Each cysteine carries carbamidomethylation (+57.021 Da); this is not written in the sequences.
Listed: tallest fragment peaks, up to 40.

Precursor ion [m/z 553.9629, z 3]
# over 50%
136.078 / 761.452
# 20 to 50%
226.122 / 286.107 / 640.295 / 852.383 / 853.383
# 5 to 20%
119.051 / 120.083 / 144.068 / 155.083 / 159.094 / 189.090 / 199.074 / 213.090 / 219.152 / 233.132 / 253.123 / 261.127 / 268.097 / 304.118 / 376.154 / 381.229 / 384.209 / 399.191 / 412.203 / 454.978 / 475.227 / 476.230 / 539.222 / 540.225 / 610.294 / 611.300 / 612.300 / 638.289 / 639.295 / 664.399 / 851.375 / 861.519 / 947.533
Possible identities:
1. N[+0.9840]TSLAPGAWPPAHALR [90%]
Mods: deamidation on N1 | Elemental formula: C75H114N22O21 | Precursor mass error: +8.4 ppm | Matched intensity: 38% | Backbone bonds with an ion: 4 of 15 | From protein: Alpha-1,6-mannosylglycoprotein 6-beta-N-acetylglucosaminyltransferase B (MGAT5B, Q3V5L5) | Organism: Homo sapiens | Neutral mass: 1658.867 Da
Annotation:
* 159.09 = imm(W)
* 189.09 = a2
* 199.07 = b2-H2O
* 226.12 = int. APG
* 286.11 = b3-H2O
* 304.12 = b3
* 381.23 = y7^2
* 399.19 = b4-H2O
* 412.20 = int. PGAW
* 664.40 = y6
* 761.45 = y7
* 947.53 = y8

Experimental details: The sample under study is from Homo sapiens. enzyme=trypsin. The fragmentation method was HCD.